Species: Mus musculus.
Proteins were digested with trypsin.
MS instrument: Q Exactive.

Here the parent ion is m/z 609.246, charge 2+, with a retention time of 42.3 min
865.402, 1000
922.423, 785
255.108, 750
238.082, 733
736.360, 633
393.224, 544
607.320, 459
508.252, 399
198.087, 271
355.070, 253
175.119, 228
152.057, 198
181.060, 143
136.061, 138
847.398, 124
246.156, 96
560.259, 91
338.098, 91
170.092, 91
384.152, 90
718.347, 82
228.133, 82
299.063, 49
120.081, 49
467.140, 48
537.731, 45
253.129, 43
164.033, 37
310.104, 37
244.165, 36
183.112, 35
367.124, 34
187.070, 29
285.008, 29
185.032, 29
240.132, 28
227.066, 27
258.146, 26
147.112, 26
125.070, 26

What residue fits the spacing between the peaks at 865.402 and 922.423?
The two peaks differ by 57.021; this matches glycine (G), residue mass 57.021.

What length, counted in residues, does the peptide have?
Residues: 10.

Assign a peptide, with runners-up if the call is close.
S[+79.9663]QGEEVDFAR (prob. 99%)

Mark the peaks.
175.119: y1 | 246.156: y2 | 393.224: y3 | 508.252: y4 | 607.320: y5 | 736.360: y6 | 865.402: y7 | 922.423: y8 | 718.347: y6-H2O | 847.398: y7-H2O | 198.087: b2-H3PO4 | 255.108: b3-H3PO4 | 384.152: b4-H3PO4 | 560.259: p-H3PO4++ | 187.070: internal GE | 120.081: imm(F)